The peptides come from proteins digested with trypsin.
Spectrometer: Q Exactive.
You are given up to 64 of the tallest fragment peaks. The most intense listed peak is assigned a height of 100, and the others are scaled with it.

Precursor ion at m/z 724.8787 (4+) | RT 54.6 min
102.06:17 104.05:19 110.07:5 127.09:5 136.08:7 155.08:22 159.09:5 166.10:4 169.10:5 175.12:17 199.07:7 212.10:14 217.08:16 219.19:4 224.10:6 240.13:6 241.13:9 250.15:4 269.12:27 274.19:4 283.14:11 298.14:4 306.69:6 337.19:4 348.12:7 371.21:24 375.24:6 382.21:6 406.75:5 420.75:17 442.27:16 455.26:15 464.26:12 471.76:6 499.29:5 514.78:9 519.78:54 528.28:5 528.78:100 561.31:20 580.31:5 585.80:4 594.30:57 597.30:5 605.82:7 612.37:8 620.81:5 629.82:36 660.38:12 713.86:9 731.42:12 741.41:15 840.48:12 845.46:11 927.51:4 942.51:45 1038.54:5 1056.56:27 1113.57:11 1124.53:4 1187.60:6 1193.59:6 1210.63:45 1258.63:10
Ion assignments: y1 +R 175.12, y2 +V 274.19, y3 +T 375.24, y4 +W 561.31, y5 +V 660.38, y6 +A 731.42, y7 +N 845.46, y8 +P 942.51, y8 2+ 471.76, y10 +GN 1113.57, y11 +P 1210.63, y11 2+ 605.82, b1 +[iTRAQ8plex]-H 442.27, b2 +G 499.29, b2 2+ 250.15, b3 +L 612.37, b3 2+ 306.69, b4 +E 741.41, b4 2+ 371.21, b5 +V 840.48, b5 2+ 420.75, b6 +S 927.51, b6 2+ 464.26, b7 +E 1056.56, b7 2+ 528.78, b8 +M 1187.60, b8 2+ 594.30, b9 +A 1258.63, b9 2+ 629.82, y11-NH3 1193.59, y11-NH3 2+ 597.30, b6-H2O 2+ 455.26, b7-H2O 1038.54, b7-H2O 2+ 519.78, b9-H2O 2+ 620.81, b11-H2O 2+ 713.86, int PG-CO 127.09, int PG 155.08, int SE-H2O 199.07, int NP 212.10, int SE 217.08, int PGN 269.12, int PNA 283.14, int SEM 348.12, int LPGN 382.21, Imm-E 102.06, Imm-M 104.05, Imm-H 110.07, Imm-W 159.09
Ranking: {"[iTRAQ8plex]-HGLEVSEMAVSELPGNPNAVWTVR": "98%"}
Mods: an iTRAQ 8-plex tag on the N-terminus | Monoisotopic mass: 2895.4856 Da | Mass error: +0.0 ppm | Matched intensity: 91% | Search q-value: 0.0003 | Order taken from the database: V10-L13, G15-N16